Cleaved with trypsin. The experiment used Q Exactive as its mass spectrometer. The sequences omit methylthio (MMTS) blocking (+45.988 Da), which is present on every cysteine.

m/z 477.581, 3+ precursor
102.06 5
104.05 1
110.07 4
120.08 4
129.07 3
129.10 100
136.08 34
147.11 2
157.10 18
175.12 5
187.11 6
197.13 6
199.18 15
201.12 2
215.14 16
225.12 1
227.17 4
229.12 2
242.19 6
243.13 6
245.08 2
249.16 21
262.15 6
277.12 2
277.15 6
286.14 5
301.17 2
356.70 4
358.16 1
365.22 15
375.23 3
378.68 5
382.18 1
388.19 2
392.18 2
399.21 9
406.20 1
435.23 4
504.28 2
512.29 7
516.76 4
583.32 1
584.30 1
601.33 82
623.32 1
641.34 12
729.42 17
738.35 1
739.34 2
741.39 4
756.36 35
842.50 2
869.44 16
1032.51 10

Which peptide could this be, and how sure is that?
- GVEIYIDELHSR | 99%

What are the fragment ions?
- Imm-E, 102.06
- Imm-H, 110.07
- a2, 129.10
- Imm-Y, 136.08
- b2, 157.10
- y1, 175.12
- internal-VE-CO, 201.12
- internal-EI-CO, 215.14
- internal-EI-H2O, 225.12
- internal-VE, 229.12
- internal-EI, 243.13
- internal-DE, 245.08
- internal-IY-CO, 249.16
- y2, 262.15
- internal-IY, 277.15
- b3, 286.14
- internal-IDE, 358.16
- y6(2+), 378.68
- y3-NH3, 382.18
- internal-EIY-H2O, 388.19
- internal-YID, 392.18
- y3, 399.21
- internal-EIY, 406.20
- y7(2+), 435.23
- y4, 512.29
- y8(2+), 516.76
- y5-H2O, 623.32
- y5, 641.34
- y6-H2O, 738.35
- y6-NH3, 739.34
- y6, 756.36
- y7, 869.44

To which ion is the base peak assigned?
The ion at m/z 129.10 is a2, corresponding to the first 2 residues (GV), charge 1+, minus CO.

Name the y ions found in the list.
y1, y2, y3, y4, y5, y6, y7 and y8.

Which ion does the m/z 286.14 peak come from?
The ion at m/z 286.14 is b3, corresponding to the first 3 residues (GVE), charge 1+.

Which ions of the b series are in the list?
b2 and b3.